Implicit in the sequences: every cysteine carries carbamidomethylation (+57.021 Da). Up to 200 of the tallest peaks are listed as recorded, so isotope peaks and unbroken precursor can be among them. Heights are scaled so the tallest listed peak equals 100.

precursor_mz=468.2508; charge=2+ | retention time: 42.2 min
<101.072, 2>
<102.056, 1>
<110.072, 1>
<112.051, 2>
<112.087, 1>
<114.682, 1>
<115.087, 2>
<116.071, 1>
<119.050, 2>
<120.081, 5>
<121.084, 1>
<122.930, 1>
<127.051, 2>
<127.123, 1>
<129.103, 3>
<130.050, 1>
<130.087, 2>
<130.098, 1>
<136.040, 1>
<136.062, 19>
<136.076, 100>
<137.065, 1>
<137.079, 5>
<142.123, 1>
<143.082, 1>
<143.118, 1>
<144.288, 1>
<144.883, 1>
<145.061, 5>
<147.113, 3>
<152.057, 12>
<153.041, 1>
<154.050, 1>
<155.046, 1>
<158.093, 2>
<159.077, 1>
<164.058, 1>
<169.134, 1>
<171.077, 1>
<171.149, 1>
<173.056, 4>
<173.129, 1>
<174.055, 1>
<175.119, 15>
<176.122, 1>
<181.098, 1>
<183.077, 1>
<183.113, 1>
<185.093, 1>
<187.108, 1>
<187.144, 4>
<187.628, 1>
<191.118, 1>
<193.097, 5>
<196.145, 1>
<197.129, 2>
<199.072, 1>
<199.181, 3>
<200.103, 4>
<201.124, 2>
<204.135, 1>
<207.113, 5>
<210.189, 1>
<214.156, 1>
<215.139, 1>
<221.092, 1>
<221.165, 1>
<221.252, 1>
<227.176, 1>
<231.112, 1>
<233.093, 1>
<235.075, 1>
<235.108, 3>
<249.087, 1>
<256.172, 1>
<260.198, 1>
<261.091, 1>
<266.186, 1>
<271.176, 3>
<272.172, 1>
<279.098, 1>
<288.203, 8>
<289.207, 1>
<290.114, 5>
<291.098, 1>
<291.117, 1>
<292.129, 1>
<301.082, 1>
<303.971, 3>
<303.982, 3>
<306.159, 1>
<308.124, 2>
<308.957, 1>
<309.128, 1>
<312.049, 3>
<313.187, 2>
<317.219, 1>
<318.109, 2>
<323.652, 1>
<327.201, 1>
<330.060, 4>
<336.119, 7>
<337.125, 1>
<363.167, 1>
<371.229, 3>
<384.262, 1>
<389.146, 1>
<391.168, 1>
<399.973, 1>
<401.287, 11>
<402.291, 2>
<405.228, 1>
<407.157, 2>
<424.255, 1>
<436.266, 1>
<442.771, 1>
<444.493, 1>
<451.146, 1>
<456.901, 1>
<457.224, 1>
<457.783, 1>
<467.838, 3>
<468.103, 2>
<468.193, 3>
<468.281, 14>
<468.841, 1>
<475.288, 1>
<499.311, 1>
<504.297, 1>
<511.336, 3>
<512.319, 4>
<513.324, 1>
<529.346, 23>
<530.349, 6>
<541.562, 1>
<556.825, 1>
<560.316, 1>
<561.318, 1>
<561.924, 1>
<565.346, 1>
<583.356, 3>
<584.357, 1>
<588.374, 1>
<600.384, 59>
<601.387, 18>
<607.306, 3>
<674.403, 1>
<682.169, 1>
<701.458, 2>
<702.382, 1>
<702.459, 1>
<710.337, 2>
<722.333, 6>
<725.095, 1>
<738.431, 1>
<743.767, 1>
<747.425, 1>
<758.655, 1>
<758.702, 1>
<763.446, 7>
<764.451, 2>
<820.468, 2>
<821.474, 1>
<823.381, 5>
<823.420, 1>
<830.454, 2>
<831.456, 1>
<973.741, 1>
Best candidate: DGYAQILR [confident, 99%]
Mods: none; Molecular formula: C41H66N12O13; Calculated mass: 934.4872 Da; Explained intensity: 65%; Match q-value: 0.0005; Organism: Mus musculus; Stretches of unproven order: none
Matched peaks: 136.08 (Imm-Y), 600.38 (y5), 529.35 (y4), 601.39 (y5 M+1), 175.12 (y1), 401.29 (y3), 288.20 (y2), 336.12 (b3), 763.45 (y6), 530.35 (y4 M+1), 137.08 (Imm-Y M+1), 207.11 (int(YA-CO)), 193.10 (int(GY-CO)), 145.06 (a2), 512.32 (y4-NH3), 173.06 (b2), 200.10 (int(AQ)), 583.36 (y5-NH3), 235.11 (int(YA)), 511.34 (y4-H2O), 271.18 (y2-NH3), 199.18 (int(IL-CO)), 402.29 (y3 M+1), 101.07 (Imm-Q), 158.09 (y1-NH3), 318.11 (b3-H2O), 820.47 (y7), 313.19 (int(AQI)), 764.45 (y6 M+1), 407.16 (b4), 308.12 (a3), 221.09 (int(GY)), 384.26 (y3-NH3), 389.15 (b4-H2O), 584.36 (y5-NH3 M+1), 513.32 (y4-NH3 M+1), 112.09 (Imm-R-NH3), 289.21 (y2 M+1), 292.13 (int(GYA)), 363.17 (int(YAQ)), 176.12 (y1 M+1), 227.18 (int(IL)), 821.47 (y7 M+1), 155.05 (b2-H2O), 337.13 (b3 M+1), 309.13 (a3 M+1)

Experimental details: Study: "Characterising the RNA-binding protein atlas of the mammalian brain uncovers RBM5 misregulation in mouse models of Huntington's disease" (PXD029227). organism=Mus musculus. The sample: material: brain hemisphere dissociated cells; genotype: wild type (R6/2 littermate); treatment: UV cross-linked (254 nm); extract: oligo(dT) pull-down of RNA-bound peptides; method: Q Exactive HF, C18 nanoLC, DDA. Digest: trypsin. Fragmentation mode: HCD.